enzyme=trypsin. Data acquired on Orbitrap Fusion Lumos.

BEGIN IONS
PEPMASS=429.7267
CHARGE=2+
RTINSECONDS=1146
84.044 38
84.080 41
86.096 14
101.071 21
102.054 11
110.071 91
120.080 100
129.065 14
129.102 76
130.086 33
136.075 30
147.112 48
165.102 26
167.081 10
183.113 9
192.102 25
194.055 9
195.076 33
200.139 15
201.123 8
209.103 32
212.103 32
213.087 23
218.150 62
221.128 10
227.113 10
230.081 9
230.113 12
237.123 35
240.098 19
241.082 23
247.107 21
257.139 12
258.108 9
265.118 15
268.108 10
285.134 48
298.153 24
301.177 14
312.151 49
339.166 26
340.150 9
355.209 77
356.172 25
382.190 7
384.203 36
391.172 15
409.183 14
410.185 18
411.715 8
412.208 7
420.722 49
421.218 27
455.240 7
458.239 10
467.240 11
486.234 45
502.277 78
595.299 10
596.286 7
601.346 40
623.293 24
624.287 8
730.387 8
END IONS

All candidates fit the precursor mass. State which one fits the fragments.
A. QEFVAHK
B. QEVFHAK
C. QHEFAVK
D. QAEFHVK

B - QEVFHAK. Matched b and y fragment ions: 6 for A, 8 for B, 2 for C and 2 for D.

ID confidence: 99%
Peak annotations:
- y1, 147.11
- y2, 218.15
- y3, 355.21
- y4, 502.28
- y5, 601.35
- y5^2, 301.18
- y6, 730.39
- b2, 258.11
- y1-18, 129.10
- y1-17, 130.09
- y2-18, 200.14
- y2-17, 201.12
- b2-18, 240.10
- b2-17, 241.08
- b3-18, 339.17
- b3-17, 340.15
- b4-18, 486.23
- b5-18, 623.29
- b5-18^2, 312.15
- a1, 101.07
- a2, 230.11
- precursor-18^2, 420.72
- precursor-17^2, 421.22
- internal HA, 209.10
- internal FH-28, 257.14
- internal FH, 285.13
- internal FHA, 356.17
- internal VFH, 384.20
- internal VFHA, 455.24
- imm E-18, 84.04
- imm K-17, 84.08
- imm E, 102.05
- imm H, 110.07
- imm F, 120.08